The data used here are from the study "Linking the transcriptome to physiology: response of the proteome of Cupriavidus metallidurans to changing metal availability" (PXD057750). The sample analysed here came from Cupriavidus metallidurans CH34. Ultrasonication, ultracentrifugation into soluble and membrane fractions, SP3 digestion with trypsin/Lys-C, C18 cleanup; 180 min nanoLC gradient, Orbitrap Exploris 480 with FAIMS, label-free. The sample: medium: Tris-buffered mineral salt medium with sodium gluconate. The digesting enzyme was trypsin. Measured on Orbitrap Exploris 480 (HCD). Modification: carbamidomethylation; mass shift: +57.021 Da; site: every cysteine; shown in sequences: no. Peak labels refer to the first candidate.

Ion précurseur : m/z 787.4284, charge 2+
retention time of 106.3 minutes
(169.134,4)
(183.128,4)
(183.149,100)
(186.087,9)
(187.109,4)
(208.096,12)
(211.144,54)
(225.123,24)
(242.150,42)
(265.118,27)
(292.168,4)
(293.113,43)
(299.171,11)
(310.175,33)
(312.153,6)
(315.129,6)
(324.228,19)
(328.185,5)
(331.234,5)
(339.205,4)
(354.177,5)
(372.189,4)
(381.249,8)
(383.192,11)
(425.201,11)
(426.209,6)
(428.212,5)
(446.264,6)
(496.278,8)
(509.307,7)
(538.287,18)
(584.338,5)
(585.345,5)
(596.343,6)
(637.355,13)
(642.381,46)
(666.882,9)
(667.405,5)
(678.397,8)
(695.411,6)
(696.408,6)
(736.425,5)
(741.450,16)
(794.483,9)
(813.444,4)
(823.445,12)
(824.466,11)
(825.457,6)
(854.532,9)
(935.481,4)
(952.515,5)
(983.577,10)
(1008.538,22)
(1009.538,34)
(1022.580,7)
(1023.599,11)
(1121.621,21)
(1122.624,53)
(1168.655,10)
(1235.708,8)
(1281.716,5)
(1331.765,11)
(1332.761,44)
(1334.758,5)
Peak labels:
642.381  y6
293.113  b2
265.118  a2
741.450  y7
1168.655  y11
983.577  y9
854.532  y8
446.264  y4
331.234  y3
Hits:
1) YEIGQEIVPVDALK (prob. 0.99)
Modified residues: none
Theoretical neutral mass: 1572.8399 Da
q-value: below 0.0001
Protein match: Acetyl-coenzyme A carboxylase carboxyl transferase subunit beta (accD, Q1LKI5)
Measured neutral mass: 1572.842 Da
Residues the ladder does not order: Y1-E2, G4-Q5, P9-V10, A12-K14
Likely interfering peptide: LQPILGQSVVLDYK/2 at m/z 786.95, with b2 242.150, y2 310.175, b3 339.205, y3 425.201, y4 538.287, y5 637.355, y6 736.425, y9 1008.538, y10 1121.621